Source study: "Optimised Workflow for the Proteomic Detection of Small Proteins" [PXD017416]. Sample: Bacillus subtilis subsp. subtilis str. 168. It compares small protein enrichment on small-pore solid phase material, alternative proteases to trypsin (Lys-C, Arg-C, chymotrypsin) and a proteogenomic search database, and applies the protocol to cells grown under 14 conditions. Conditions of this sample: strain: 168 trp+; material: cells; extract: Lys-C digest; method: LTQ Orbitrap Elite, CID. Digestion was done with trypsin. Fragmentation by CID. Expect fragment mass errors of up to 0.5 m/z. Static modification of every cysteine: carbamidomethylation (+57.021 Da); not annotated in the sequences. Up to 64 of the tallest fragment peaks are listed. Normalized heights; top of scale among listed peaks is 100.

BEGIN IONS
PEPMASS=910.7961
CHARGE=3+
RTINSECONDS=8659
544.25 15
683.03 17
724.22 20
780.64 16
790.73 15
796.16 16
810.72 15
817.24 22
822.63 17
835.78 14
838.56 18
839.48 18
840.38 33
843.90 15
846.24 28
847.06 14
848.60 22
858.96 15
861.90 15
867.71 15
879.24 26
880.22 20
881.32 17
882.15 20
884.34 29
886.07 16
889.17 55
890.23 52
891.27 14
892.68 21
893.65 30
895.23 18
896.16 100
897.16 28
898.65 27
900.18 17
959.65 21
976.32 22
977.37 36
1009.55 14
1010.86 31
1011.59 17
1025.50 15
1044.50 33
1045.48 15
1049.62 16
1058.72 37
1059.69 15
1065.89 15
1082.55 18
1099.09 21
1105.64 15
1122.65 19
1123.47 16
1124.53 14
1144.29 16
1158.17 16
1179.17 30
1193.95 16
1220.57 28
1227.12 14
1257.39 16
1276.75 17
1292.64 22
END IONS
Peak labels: 1058.72 = b10; 977.37 = y8; 1220.57 = y10; 1292.64 = b23^2; 848.60 = y7; 1144.29 = b20^2; 1257.39 = b22^2; 1105.64 = y9; 1059.69 = b10 iso1
Best candidate: (+43.01)-ILPLHPESGAPLELDQECEDLLAK
Conf.: 30%
Other candidates: other (confidence 70%)
Observed mass: 2729.366 Da